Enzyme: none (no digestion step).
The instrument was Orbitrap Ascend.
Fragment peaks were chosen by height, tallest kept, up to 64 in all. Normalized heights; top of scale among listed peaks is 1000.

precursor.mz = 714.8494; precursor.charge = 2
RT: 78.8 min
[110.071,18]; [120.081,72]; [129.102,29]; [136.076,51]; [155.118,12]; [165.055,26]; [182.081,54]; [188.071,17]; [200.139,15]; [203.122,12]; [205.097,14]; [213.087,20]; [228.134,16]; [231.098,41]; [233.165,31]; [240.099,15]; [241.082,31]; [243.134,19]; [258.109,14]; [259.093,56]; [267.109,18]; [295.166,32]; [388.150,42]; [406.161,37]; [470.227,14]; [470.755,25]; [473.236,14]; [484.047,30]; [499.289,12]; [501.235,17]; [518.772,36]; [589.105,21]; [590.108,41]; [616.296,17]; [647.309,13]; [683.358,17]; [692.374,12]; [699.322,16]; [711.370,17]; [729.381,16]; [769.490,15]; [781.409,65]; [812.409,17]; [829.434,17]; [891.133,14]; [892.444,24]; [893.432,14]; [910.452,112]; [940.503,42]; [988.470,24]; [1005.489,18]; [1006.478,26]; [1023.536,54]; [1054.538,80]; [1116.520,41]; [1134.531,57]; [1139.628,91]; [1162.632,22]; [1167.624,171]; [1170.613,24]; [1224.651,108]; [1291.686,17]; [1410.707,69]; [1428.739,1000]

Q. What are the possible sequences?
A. EEFLETKEQLY (confidence 0.99)

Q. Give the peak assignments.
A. 120.081 [immonium F]; 136.076 [immonium Y]; 182.081 [y1+]; 231.098 [a2+]; 241.082 [b2-H2O+]; 259.093 [b2+]; 295.166 [y2+]; 388.150 [b3-H2O+]; 406.161 [b3+]; 499.289 [int. KEQL]; 501.235 [b4-H2O+]; 781.409 [y6+]; 892.444 [y7-H2O+]; 893.432 [y7-NH3+]; 910.452 [y7+]; 988.470 [b8-H2O+]; 1006.478 [b8+]; 1023.536 [y8+]; 1116.520 [b9-H2O+]; 1134.531 [b9+]; 1170.613 [y9+]
Probable co-eluting peptide: HEERFLKNIGW, charge 2, m/z 714.87; its peaks: 205.097 [y1+]; 267.109 [b2+]; 699.322 [b5+]; 812.409 [b6+]; 940.503 [b7+]; 1054.538 [b8+]; 1162.632 [y9+]; 1167.624 [b9+]; 1224.651 [b10+]; 1291.686 [y10+]